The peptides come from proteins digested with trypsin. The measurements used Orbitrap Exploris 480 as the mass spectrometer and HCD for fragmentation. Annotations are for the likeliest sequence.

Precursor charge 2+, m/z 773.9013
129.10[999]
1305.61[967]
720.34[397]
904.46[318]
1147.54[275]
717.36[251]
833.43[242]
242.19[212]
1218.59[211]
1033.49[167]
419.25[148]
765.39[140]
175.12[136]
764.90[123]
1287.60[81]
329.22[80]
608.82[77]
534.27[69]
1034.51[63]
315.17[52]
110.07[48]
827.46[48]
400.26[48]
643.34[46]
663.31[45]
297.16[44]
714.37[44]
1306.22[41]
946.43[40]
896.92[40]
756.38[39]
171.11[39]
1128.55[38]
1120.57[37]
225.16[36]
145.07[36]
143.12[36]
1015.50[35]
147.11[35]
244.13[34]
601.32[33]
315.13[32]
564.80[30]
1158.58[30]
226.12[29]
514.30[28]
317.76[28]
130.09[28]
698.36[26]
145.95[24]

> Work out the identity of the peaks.
175.12,y1+
419.25,y3+
534.27,y4+
663.31,y5+
720.34,y6+
833.43,y7+
904.46,y8+
1033.49,y9+
1147.54,y10+
1218.59,y11+
1305.61,y12+
717.36,y13++
242.19,b2+
329.22,b3+
400.26,b4+
514.30,b5+
643.34,b6+
714.37,b7+
827.46,b8+
1128.55,b11+
1015.50,y9-H2O+
1287.60,y12-H2O+
225.16,b2-NH3+
764.90,precursor-H2O++
765.39,precursor-NH3++
143.12,int(LG-CO)
171.11,int(LG)

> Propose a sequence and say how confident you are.
LKSANEALGEDLMR, probability 0.99

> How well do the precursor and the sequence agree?
Against the calculated m/z of 773.8983, the error is +3.8 ppm.

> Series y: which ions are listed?
y1, y3, y4, y5, y6, y7, y8, y9, y10, y11, y12 and y13.

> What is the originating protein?
Uncharacterized protein (C3Y92_10690, A0A4P6HKB6, Solidesulfovibrio carbinolicus), residues 147 to 160.